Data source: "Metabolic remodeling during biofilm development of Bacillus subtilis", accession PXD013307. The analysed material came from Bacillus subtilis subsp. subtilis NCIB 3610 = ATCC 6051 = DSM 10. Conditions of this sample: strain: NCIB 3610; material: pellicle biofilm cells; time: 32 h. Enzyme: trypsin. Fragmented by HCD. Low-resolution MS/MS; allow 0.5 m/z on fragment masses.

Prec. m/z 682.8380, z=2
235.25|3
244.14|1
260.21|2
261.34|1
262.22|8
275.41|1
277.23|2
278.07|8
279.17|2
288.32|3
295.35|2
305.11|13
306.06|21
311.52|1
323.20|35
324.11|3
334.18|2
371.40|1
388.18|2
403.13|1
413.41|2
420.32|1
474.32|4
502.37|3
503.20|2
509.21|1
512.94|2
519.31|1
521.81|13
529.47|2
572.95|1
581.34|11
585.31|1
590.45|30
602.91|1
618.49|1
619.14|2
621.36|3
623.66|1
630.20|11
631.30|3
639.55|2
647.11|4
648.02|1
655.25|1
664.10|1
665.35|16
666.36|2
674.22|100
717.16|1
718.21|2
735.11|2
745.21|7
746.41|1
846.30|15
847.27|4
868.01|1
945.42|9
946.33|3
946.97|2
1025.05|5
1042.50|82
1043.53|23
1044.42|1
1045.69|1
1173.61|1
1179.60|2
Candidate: QGHPVTDNQNVR, almost certain, 99%
Modified residues: none; Chemical formula: C55H89N21O20; Calculated mass: 1363.6593 Da; Precursor mass error: +1.6 ppm; Matched intensity: 78%; Protein: Catalase X (katX, P94377); Species: Bacillus subtilis; Precursor neutral mass: 1363.661 Da; Stretches of unproven order: Q1-G2, N8-Q9, N10-R12
Peaks accounted for: 305.11 -> b3-H2O; 306.06 -> b3-NH3; 323.20 -> b3; 388.18 -> y3; 502.37 -> b5-NH3; 521.81 -> y9++; 581.34 -> y10-H2O++; 590.45 -> y10++; 630.20 -> y5; 631.30 -> y5 M+1; 674.22 -> precursor-H2O++; 718.21 -> b7-NH3; 745.21 -> y6; 846.30 -> y7; 847.27 -> y7 M+1; 945.42 -> y8; 946.33 -> y8 M+1; 1042.50 -> y9; 1043.53 -> y9 M+1; 1179.60 -> y10